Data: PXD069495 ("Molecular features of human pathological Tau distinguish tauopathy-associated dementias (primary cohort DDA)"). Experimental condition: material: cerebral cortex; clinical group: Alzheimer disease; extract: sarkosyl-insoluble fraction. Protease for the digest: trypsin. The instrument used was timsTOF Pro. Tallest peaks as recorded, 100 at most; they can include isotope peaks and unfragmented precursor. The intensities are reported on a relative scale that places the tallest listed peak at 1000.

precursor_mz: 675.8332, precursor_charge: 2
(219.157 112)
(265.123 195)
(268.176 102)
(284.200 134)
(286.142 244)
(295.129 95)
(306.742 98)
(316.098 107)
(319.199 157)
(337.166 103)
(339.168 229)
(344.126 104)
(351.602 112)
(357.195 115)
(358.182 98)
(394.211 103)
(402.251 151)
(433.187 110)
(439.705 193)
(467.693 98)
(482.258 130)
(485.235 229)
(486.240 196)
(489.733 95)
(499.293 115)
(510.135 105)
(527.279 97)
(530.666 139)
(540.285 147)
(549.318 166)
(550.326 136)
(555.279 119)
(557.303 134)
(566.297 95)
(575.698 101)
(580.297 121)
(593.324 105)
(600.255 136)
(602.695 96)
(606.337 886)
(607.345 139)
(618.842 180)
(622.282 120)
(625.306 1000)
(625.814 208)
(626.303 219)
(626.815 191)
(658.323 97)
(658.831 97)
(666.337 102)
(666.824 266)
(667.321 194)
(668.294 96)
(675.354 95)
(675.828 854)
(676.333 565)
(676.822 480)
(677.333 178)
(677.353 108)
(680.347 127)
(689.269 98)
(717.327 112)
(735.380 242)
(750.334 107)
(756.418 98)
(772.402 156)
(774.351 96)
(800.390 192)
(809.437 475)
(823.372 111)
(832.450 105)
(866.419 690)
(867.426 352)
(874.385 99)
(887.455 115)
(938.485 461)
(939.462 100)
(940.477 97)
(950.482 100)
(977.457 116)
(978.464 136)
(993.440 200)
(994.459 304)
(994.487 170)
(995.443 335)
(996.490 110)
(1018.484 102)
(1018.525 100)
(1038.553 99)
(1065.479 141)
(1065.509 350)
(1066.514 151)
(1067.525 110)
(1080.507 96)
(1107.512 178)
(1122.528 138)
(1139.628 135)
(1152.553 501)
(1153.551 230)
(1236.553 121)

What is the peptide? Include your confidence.
TPSAQMEGFLNR
ID confidence: 0.99
Alternatives: none found

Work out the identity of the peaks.
y3 (402.251); y4 (549.318); y5 (606.337); y6 (735.380); y7 (866.419); y8 (994.487); y9 (1065.509); y10 (1152.553); y11++ (625.306); b3 (286.142); b5 (485.235); y8-NH3 (977.457); b4-H2O (339.168); precursor-H2O++ (666.824); precursor++ (675.828); y5 iso1 (607.345); precursor-H2O++ iso1 (667.321); precursor++ iso1 (676.333); y7 iso1 (867.426); y8-NH3 iso1 (978.464); y9 iso1 (1066.514); y9 iso2 (1067.525); y10 iso1 (1153.551)

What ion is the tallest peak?
m/z 625.306: y11++, the last 11 residues (PSAQMEGFLNR), charge 2+.

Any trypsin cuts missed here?
No, none.